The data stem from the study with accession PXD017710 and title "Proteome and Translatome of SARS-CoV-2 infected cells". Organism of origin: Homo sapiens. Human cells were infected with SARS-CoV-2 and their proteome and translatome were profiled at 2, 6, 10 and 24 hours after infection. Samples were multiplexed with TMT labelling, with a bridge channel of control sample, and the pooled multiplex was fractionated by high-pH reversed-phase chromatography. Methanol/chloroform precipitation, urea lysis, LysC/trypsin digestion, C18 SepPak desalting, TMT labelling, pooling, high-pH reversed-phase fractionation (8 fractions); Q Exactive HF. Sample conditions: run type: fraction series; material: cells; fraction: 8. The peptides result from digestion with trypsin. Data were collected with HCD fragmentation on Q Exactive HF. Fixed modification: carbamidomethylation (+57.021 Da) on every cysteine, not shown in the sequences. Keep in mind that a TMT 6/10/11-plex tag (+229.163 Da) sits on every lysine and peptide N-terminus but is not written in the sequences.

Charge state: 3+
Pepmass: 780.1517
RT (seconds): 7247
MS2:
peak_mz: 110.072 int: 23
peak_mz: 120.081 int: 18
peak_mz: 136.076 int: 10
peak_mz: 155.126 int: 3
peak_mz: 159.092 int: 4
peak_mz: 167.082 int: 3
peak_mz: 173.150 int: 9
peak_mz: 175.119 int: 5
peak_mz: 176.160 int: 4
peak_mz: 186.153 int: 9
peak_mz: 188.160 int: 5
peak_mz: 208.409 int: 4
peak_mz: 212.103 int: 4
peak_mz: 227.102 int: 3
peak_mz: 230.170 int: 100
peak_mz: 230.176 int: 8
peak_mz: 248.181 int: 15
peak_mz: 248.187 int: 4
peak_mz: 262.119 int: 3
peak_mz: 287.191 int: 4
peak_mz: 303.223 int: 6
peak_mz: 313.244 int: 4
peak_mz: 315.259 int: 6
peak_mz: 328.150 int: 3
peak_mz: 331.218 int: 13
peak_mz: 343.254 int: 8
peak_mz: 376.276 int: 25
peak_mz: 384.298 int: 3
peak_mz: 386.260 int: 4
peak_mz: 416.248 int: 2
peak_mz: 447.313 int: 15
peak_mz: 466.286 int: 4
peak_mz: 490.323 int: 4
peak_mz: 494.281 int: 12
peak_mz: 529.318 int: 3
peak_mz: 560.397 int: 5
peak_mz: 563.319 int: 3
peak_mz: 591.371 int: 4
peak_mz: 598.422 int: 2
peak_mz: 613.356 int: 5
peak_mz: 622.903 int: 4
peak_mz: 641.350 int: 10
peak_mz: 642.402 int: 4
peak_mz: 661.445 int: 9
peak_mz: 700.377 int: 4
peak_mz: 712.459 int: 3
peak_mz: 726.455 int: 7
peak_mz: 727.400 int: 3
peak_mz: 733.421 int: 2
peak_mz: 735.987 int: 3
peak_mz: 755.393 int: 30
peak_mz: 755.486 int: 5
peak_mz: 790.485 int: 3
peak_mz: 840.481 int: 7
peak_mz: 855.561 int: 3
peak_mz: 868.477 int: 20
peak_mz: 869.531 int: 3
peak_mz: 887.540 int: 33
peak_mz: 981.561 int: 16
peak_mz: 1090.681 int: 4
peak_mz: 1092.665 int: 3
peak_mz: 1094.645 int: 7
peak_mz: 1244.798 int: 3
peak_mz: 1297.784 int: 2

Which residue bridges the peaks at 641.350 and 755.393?
With a residue mass of 114.043, asparagine (N) matches the gap of 114.043.

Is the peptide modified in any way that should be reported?
None.

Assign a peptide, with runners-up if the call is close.
- TYFNILIKPETLAK | almost certain, 99%

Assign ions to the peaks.
120.081 [imm. F], 136.076 [imm. Y], 227.102 [int(PE)], 230.170 [tag ion], 262.119 [int(FN)], 303.223 [a1+], 328.150 [int(PET)], 331.218 [b1+], 376.276 [y1+], 447.313 [y2+], 466.286 [a2+], 494.281 [b2+], 560.397 [y3+], 613.356 [a3+], 622.903 [y7++], 641.350 [b3+], 661.445 [y4+], 726.455 [b8++], 727.400 [a4+], 735.987 [y9++], 755.393 [b4+], 790.485 [y5+], 840.481 [a5+], 868.477 [b5+], 869.531 [y6-H2O+], 887.540 [y6+], 981.561 [b6+], 1094.645 [b7+], 1244.798 [y7+]

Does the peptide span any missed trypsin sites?
Zero.

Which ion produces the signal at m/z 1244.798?
m/z 1244.798 is labelled y7+, which refers to the last 7 residues (KPETLAK), charge 1+.